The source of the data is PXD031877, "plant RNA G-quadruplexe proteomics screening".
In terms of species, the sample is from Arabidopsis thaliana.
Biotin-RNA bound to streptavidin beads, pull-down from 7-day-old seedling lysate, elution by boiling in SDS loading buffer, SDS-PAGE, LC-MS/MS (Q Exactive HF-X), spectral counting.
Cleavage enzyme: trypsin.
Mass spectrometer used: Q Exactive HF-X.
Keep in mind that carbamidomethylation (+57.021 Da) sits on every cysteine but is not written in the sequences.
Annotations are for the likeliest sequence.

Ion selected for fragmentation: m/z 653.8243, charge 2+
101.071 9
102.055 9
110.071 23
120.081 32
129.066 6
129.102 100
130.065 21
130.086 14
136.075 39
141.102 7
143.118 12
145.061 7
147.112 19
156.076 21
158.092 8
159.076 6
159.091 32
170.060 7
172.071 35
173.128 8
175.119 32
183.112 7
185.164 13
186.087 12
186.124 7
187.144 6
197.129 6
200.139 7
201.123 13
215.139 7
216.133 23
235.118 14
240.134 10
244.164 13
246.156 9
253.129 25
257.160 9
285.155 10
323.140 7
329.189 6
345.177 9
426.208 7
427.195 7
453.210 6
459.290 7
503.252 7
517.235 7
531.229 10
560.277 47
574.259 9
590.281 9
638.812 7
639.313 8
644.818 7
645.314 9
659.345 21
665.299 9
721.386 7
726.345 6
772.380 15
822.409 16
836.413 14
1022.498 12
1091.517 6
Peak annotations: 147.112 = y1+, 244.164 = y2+, 459.290 = y4+, 721.386 = y6+, 836.413 = y7+, 1022.498 = y8+, 172.071 = b2+, 285.155 = b3+, 129.102 = y1-H2O+, 130.086 = y1-NH3+, 257.160 = a3+, 644.818 = parent-H2O++, 645.314 = parent-NH3++, 120.081 = imm F, 159.091 = imm W
Peptide: GNIWDFDSKPK (almost certain, 99%)
Monoisotopic mass: 1305.6354 Da | Cleavages seen: 7 of 10